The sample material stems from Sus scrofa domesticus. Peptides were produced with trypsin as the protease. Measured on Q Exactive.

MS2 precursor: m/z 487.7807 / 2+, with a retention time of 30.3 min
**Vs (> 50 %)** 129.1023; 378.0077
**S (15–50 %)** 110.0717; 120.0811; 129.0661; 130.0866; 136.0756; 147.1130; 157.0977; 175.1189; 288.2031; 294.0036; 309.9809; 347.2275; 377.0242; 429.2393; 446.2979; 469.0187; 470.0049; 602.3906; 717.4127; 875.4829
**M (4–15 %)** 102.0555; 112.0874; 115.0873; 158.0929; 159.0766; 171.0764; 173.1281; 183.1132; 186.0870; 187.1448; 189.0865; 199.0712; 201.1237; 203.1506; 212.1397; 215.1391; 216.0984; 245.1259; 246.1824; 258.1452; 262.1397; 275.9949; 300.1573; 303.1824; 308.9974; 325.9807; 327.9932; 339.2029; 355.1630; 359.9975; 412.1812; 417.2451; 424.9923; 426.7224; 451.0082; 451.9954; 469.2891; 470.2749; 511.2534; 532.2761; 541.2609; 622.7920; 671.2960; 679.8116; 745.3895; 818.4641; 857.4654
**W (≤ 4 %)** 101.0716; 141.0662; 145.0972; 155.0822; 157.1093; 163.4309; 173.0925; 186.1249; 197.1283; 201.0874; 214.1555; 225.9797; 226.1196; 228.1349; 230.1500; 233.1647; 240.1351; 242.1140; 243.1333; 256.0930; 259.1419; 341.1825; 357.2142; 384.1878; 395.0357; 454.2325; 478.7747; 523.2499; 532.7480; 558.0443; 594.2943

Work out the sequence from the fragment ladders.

Converting the precursor at m/z 487.7807 (2+) to neutral mass gives 973.547 Da.

y ions: C-terminus first, starting mass water plus a proton (19.018):
y1 147.1130: +128.0952 = K
y2 246.1824: +99.0694 = V
y3 347.2275: +101.0451 = T
y4 446.2979: +99.0704 = V
y? 602.3906: +156.0927 = tentatively R, or G + V, order unknown
y? 717.4127: +115.0221 = D
y? 818.4641: +101.0514 = T
y? 875.4829: +57.0188 = G
Last y -> MH+ (whole peptide): 99.07 = V

b series, read from the N-terminus, starting from a proton (1.007):
b? 157.0977: +156.0904 = tentatively R, or G + V, order unknown
b? 258.1452: +101.0475 = T

From these steps alone: VGTD[156.0927 Da]VTVK.

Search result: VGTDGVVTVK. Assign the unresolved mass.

156.0927 Da is GV, whose residues add up to 156.090.
Peptide mass: 973.544 Da (calculated).

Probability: 0.99
Assigned peaks: a2 at 129.1023, y1 at 147.1130, y9-H2O++ at 429.2393, y9 at 875.4829, y6 at 602.3906, b2 at 157.0977, y4 at 446.2979, y3 at 347.2275, y1-NH3 at 130.0866, y7 at 717.4127, y2 at 246.1824, y8 at 818.4641, b6-H2O at 511.2534, y9-H2O at 857.4654, b3 at 258.1452, b5-H2O at 412.1812, b4-H2O at 355.1630, a3 at 230.1500, GVVT internal at 357.2142, b3-H2O at 240.1351, p-H2O++ at 478.7747